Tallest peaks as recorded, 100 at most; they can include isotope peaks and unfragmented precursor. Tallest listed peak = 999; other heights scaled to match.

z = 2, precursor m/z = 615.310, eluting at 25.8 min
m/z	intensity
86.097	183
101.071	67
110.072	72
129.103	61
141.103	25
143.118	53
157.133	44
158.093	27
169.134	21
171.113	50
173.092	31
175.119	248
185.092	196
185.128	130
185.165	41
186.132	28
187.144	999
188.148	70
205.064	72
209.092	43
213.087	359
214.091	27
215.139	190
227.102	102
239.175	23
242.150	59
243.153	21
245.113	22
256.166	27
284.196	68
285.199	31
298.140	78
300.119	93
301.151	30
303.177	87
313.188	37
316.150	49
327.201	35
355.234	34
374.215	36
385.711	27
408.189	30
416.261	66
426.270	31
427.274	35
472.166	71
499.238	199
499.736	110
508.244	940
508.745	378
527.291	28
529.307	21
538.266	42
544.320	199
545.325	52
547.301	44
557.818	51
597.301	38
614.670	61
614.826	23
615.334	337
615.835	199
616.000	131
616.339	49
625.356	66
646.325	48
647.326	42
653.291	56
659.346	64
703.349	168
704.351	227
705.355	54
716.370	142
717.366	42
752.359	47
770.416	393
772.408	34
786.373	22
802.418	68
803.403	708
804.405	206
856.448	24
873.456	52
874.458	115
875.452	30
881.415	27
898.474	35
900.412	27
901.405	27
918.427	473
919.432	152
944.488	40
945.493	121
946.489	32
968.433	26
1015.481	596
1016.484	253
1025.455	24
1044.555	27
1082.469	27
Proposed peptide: TLPDSGDQLQR [very strong, 99%]
Mods: none; Molecular formula: C50H84N16O20; Backbone bonds with an ion: 9 of 10; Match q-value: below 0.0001; Protein match: Integral membrane protein (FRAAL0036, Q0RUM0); Precursor neutral mass: 1228.605 Da; Order taken from the database: T1-L2
Assignments:
ion	m/z
a(2)	187.144
y(9) 2+	508.244
y(7)	803.403
y(9)	1015.481
y(8)	918.427
y(9) 2+ 13C	508.745
internal-PD	213.087
y(9) 13C	1016.484
y(1)	175.119
y(7) 13C	804.405
y(9)-H2O 2+	499.238
y(4)	544.320
internal-PD-CO	185.092
b(2)	215.139
immonium L/I	86.097
y(8) 13C	919.432
y(6)	716.370
y(9)-H2O 2+ 13C	499.736
internal-PDS	300.119
y(2)	303.177
internal-PDSGD	472.166
a(2) 13C	188.148
a(3)	284.196
immonium Q	101.071
y(3)	416.261
y(5)	659.346
internal-QL	242.150
y(4) 13C	545.325
a(3) 13C	285.199
y(4)-NH3	527.291
y(8)-H2O	900.412
y(1)-NH3	158.093
internal-PD 13C	214.091
y(7)-NH3	786.373
internal-QL 13C	243.153
Apparently also in the isolation window: LAVAAVGGSQQAR (2+), giving b(2) 185.128, b(4) 355.234, y(3) 374.215, b(5) 426.270, y(6) 646.325, y(7) 703.349, y(8) 802.418, y(9) 873.456, y(10) 944.488

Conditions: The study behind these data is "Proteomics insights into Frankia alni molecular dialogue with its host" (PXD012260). The analysed material came from Frankia alni ACN14a. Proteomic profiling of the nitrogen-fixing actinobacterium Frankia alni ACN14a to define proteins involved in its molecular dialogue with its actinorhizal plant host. The sample: strain: ACN14a. Proteins were cut into peptides with trypsin. Acquired on Q Exactive.